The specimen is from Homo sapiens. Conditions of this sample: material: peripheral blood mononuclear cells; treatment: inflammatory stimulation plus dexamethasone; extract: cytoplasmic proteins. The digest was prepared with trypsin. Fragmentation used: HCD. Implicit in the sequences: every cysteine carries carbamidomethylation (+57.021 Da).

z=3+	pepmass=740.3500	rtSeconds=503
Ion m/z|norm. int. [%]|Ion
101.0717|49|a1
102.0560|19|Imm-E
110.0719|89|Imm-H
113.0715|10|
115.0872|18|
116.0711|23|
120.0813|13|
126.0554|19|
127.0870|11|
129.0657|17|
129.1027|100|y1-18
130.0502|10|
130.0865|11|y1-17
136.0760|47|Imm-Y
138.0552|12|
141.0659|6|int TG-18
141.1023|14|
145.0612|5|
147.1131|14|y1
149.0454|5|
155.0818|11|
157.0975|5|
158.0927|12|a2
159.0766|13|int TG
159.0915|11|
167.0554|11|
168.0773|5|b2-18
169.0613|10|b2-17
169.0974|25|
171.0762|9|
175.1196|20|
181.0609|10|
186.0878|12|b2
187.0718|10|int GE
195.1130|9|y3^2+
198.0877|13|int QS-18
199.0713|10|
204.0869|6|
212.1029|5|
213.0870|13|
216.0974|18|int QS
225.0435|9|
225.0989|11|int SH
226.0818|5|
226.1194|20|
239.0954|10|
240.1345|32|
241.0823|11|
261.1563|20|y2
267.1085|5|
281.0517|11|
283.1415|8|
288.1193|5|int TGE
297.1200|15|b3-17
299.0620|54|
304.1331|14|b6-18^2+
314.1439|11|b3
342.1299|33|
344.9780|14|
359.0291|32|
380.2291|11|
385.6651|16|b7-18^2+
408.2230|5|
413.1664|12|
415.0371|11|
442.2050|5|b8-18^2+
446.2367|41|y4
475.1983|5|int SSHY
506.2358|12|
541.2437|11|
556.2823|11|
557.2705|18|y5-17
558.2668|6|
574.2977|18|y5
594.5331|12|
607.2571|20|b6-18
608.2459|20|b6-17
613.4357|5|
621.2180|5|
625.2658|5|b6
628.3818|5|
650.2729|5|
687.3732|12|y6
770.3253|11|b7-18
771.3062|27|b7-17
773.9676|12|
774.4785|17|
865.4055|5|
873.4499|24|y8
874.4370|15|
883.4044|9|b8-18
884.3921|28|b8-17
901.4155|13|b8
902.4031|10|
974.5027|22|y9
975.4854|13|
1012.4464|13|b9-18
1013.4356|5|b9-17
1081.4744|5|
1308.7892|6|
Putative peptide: QGQSSHYIQ[Deamidated]SQTGEIQGQNK [good]; or QGQSSHYIQSQ[Deamidated]TGEIQGQNK [speculative]
Modified residues: deamidation on Q9 | Formula: C91H143N29O36 | Theoretical neutral mass: 2218.0251 Da | Precursor error: +1.4 ppm | Cleavages seen: 12 of 19 | Neutral mass: 2218.028 Da | Order not fixed by the main ion series: Q1-G2, S4-H6, Y7-I8, Q9-Q11, G13-E14